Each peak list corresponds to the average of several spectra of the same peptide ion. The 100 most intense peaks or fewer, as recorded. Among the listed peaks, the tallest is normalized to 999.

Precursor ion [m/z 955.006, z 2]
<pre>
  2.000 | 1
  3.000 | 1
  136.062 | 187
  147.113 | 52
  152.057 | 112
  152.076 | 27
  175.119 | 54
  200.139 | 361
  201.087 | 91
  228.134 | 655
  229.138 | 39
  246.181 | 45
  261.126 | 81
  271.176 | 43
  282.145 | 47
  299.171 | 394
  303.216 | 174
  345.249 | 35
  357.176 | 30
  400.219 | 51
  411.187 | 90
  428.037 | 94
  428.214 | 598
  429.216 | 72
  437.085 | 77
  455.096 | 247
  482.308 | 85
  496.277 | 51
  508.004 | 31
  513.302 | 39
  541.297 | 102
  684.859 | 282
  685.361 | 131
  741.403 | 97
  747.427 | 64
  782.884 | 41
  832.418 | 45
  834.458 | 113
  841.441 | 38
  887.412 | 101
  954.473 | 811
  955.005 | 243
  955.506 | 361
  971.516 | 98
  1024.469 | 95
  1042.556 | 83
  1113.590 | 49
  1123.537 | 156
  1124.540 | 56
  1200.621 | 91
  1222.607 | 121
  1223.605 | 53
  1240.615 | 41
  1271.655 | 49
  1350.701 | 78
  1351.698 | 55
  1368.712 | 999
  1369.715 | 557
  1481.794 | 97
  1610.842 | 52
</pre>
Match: NLAELPASAAHSHQHVVK
Probability: 99%
Competing matches: nothing close
Modifications: none
Chemical formula: C83H133N27O25
Calculated mass: 1907.9966 Da
Backbone bonds with an ion: 15 of 17
Source protein: Zinc chaperone YeiR (yeiR, P33030)
Taxon: Escherichia coli
Order not shown by the fragments: N1-L2, H13-Q14
Assignments: y1 147.113; a2 200.139; AE internal 201.087; b2 228.134; b2 iso1 229.138; y2 246.181; a3 271.176; b3-NH3 282.145; b3 299.171; y3 345.249; a4 400.219; b4-NH3 411.187; b4 428.214; b4 iso1 429.216; y4 482.308; a5 513.302; b5 541.297; y13²⁺ 684.859; y13²⁺ iso1 685.361; y14²⁺ 741.403; y6 747.427; b15²⁺ 782.884; b16²⁺ 832.418; y7 834.458; y16²⁺ 841.441; prec²⁺ 955.005; prec²⁺ iso1 955.506; y8 971.516; y9 1042.556; y10 1113.590; y11 1200.621; y12 1271.655; y13-H2O 1350.701; y13-H2O iso1 1351.698; y13 1368.712; y13 iso1 1369.715; y14 1481.794; y15 1610.842

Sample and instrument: Source organism: Escherichia coli. MS/MS fragmentation: HCD.